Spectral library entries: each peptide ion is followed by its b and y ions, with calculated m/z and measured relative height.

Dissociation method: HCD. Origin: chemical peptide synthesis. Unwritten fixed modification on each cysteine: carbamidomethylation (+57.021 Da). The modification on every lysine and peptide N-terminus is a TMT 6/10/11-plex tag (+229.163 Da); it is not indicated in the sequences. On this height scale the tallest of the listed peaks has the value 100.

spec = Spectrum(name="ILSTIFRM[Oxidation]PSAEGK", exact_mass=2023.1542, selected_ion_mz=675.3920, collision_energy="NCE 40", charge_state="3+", msms=[(343.254, 82.0, "b1"), (376.276, 27.0, "y1"), (409.234, 13.0, "y6++"), (433.297, 70.0, "y2"), (456.338, 43.0, "b2"), (530.839, 54.0, "b7++"), (543.370, 28.0, "b3"), (562.340, 33.0, "y3"), (633.377, 44.0, "y4"), (644.418, 70.0, "b4"), (720.409, 37.0, "y5"), (757.502, 69.0, "b5"), (817.462, 100.0, "y6"), (841.461, 3.0, "y13++"), (904.570, 47.0, "b6"), (964.497, 3.0, "y7"), (1060.672, 3.0, "b7")])

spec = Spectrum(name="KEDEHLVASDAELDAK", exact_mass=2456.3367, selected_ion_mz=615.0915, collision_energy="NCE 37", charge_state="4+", msms=[(366.538, 19.0, "b5+++"), (376.276, 32.0, "y1"), (404.233, 22.0, "b6+++"), (416.252, 15.0, "b3++"), (437.255, 17.0, "b7+++"), (447.313, 60.0, "y2"), (460.934, 15.0, "b8+++"), (480.774, 18.0, "b4++"), (489.945, 3.0, "b9+++"), (528.287, 49.0, "b10+++"), (549.303, 100.0, "b5++"), (551.966, 9.0, "b11+++"), (562.340, 75.0, "y3"), (594.981, 4.0, "b12+++"), (605.845, 63.0, "b6++"), (655.379, 39.0, "b7++"), (675.424, 23.0, "y4"), (690.898, 22.0, "b8++"), (734.414, 3.0, "b9++"), (791.927, 43.0, "b10++"), (804.466, 7.0, "y5"), (813.930, 1.0, "y13++"), (827.446, 15.0, "b11++"), (831.498, 6.0, "b3"), (875.504, 2.0, "y6"), (891.967, 17.0, "b12++"), (960.540, 3.0, "b4"), (1097.599, 2.0, "b5"), (1210.683, 1.0, "b6")])

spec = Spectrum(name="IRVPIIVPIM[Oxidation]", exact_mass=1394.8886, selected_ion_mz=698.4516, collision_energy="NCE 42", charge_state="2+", msms=[(166.053, 84.0, "y1"), (279.137, 40.0, "y2"), (343.254, 24.0, "b1"), (376.190, 44.0, "y3"), (404.784, 56.0, "b5++"), (461.326, 78.0, "b6++"), (475.258, 2.0, "y4"), (499.355, 29.0, "b2"), (510.860, 41.0, "b7++"), (559.387, 10.0, "b8++"), (598.424, 11.0, "b3"), (615.929, 3.0, "b9++"), (695.477, 4.0, "b4"), (808.561, 75.0, "b5"), (921.645, 100.0, "b6"), (1020.713, 44.0, "b7")])

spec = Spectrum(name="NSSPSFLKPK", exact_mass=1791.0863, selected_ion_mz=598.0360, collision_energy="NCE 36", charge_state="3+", msms=[(344.213, 15.0, "b1"), (376.276, 40.0, "y1"), (415.797, 8.0, "y3++"), (431.245, 12.0, "b2"), (472.339, 15.0, "y4++"), (473.328, 100.0, "y2"), (518.277, 22.0, "b3"), (545.873, 5.0, "y5++"), (637.915, 30.0, "y7++"), (660.390, 60.0, "b8++"), (681.431, 16.0, "y8++"), (702.362, 11.0, "b5"), (708.916, 3.0, "b9++"), (724.948, 16.0, "y9++"), (830.586, 9.0, "y3"), (849.430, 17.0, "b6"), (943.670, 6.0, "y4"), (962.514, 15.0, "b7"), (1274.824, 4.0, "y7"), (1319.772, 3.0, "b8")])

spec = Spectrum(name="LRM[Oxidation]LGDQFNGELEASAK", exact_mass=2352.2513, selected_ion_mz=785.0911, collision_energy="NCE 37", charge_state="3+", msms=[(250.181, 3.0, "b2++"), (343.254, 5.0, "b1"), (376.276, 57.0, "y1"), (447.313, 44.0, "y2"), (466.265, 35.0, "b6++"), (499.355, 4.0, "b2"), (530.295, 8.0, "b7++"), (534.345, 78.0, "y3"), (603.829, 5.0, "b8++"), (605.382, 100.0, "y4"), (660.850, 13.0, "b9++"), (689.361, 12.0, "b10++"), (734.425, 76.0, "y5"), (753.882, 31.0, "b11++"), (810.424, 7.0, "b12++"), (847.509, 38.0, "y6"), (874.946, 7.0, "b13++"), (931.523, 7.0, "b6"), (976.551, 7.0, "y7"), (1033.573, 12.0, "y8"), (1059.582, 4.0, "b7"), (1147.616, 6.0, "y9")])

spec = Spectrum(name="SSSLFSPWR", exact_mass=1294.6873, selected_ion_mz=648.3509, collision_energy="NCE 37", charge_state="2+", msms=[(175.119, 96.0, "y1"), (317.202, 24.0, "b1"), (361.198, 4.0, "y2"), (404.234, 12.0, "b2"), (458.251, 21.0, "y3"), (491.266, 41.0, "b3"), (545.283, 14.0, "y4"), (604.350, 84.0, "b4"), (692.352, 17.0, "y5"), (751.419, 80.0, "b5"), (805.436, 12.0, "y6"), (838.451, 100.0, "b6"), (892.468, 15.0, "y7"), (935.504, 3.0, "b7"), (979.500, 31.0, "y8"), (1121.583, 20.0, "b8")])

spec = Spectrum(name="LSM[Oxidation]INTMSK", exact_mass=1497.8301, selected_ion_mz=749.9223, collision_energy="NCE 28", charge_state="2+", msms=[(343.254, 100.0, "b1"), (376.276, 45.0, "y1"), (430.286, 35.0, "b2"), (463.308, 40.0, "y2"), (577.322, 25.0, "b3"), (594.348, 25.0, "y3"), (690.406, 35.0, "b4"), (695.396, 35.0, "y4"), (804.449, 15.0, "b5"), (809.439, 50.0, "y5"), (905.496, 15.0, "b6"), (922.523, 25.0, "y6"), (1036.537, 10.0, "b7"), (1069.558, 10.0, "y7"), (1123.569, 10.0, "b8"), (1156.590, 30.0, "y8")])

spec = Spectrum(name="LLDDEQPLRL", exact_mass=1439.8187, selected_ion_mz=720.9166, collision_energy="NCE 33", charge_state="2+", msms=[(132.102, 3.0, "y1"), (288.203, 6.0, "y2"), (343.254, 56.0, "b1"), (456.338, 27.0, "b2"), (498.340, 17.0, "y4"), (549.793, 22.0, "y9++"), (571.365, 68.0, "b3"), (626.398, 39.0, "y5"), (655.369, 44.0, "b9++"), (686.392, 100.0, "b4"), (755.441, 96.0, "y6"), (815.435, 42.0, "b5"), (870.468, 51.0, "y7"), (943.493, 53.0, "b6"), (985.495, 19.0, "y8"), (1098.579, 31.0, "y9"), (1153.630, 5.0, "b8")])

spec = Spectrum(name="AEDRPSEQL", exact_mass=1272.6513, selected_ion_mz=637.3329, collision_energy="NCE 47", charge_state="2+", msms=[(132.102, 15.0, "y1"), (260.160, 9.0, "y2"), (301.207, 42.0, "b1"), (351.193, 21.0, "b4++"), (399.719, 5.0, "b5++"), (430.250, 52.0, "b2"), (507.756, 11.0, "b7++"), (545.277, 100.0, "b3"), (571.786, 5.0, "b8++"), (573.288, 20.0, "y5"), (729.389, 33.0, "y6"), (844.416, 18.0, "y7"), (973.458, 5.0, "y8")])

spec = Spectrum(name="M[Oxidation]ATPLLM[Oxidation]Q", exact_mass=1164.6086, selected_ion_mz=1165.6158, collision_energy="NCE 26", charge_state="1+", msms=[(294.112, 8.0, "y2"), (377.206, 13.0, "b1"), (407.196, 6.0, "y3"), (448.243, 16.0, "b2"), (549.290, 100.0, "b3"), (617.333, 78.0, "y5"), (718.380, 11.0, "y6"), (759.427, 46.0, "b5"), (789.417, 4.0, "y7"), (872.511, 72.0, "b6"), (1019.547, 47.0, "b7")])

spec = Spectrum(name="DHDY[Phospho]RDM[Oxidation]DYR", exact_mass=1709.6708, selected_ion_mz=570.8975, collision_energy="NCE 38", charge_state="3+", msms=[(175.119, 12.0, "y1"), (241.632, 1.0, "b2++"), (299.145, 4.0, "b3++"), (338.182, 100.0, "y2"), (345.197, 17.0, "b1"), (420.660, 1.0, "b4++"), (453.209, 2.0, "y3"), (482.256, 4.0, "b2"), (498.711, 3.0, "b5++"), (556.224, 9.0, "b6++"), (557.705, 9.0, "y7++"), (597.283, 41.0, "b3"), (600.245, 1.0, "y4"), (683.748, 1.0, "y9++"), (687.255, 7.0, "b8++"), (715.272, 2.0, "y5")])

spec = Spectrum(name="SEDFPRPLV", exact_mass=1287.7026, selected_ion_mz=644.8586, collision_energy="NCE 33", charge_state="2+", msms=[(231.170, 3.0, "y2"), (317.202, 5.0, "b1"), (328.223, 15.0, "y3"), (446.245, 6.0, "b2"), (481.251, 47.0, "b6++"), (484.324, 2.0, "y4"), (529.777, 2.0, "b7++"), (561.272, 100.0, "b3"), (581.377, 11.0, "y5"), (586.319, 12.0, "b8++"), (708.340, 22.0, "b4"), (728.445, 76.0, "y6"), (805.393, 1.0, "b5"), (843.472, 6.0, "y7"), (961.494, 2.0, "b6"), (972.515, 2.0, "y8")])

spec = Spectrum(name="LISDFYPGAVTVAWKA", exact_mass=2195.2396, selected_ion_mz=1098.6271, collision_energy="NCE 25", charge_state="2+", msms=[(343.254, 32.0, "b1"), (447.313, 21.0, "y2"), (456.338, 38.0, "b2"), (543.370, 10.0, "b3"), (633.392, 25.0, "y3"), (658.397, 83.0, "b4"), (696.398, 2.0, "y11++"), (704.429, 29.0, "y4"), (803.498, 8.0, "y5"), (805.466, 38.0, "b5"), (904.545, 17.0, "y6"), (968.529, 100.0, "b6"), (1003.614, 10.0, "y7"), (1054.103, 42.0, "b15++"), (1065.582, 3.0, "b7"), (1074.651, 4.0, "y8"), (1122.603, 2.0, "b8"), (1131.672, 5.0, "y9"), (1193.640, 6.0, "b9"), (1228.725, 73.0, "y10"), (1292.709, 8.0, "b10"), (1391.788, 14.0, "y11"), (1393.756, 5.0, "b11"), (1492.825, 4.0, "b12"), (1538.857, 17.0, "y12"), (1563.862, 4.0, "b13"), (1653.884, 2.0, "y13"), (1740.916, 4.0, "y14"), (1854.000, 2.0, "y15")])

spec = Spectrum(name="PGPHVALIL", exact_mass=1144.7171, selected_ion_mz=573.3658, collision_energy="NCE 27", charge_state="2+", msms=[(245.186, 3.0, "y2"), (309.682, 6.0, "b4++"), (359.216, 11.0, "b5++"), (394.734, 60.0, "b6++"), (451.276, 100.0, "b7++"), (507.819, 28.0, "b8++"), (618.356, 3.0, "b4"), (717.424, 3.0, "b5"), (788.462, 4.0, "b6"), (901.546, 4.0, "b7")])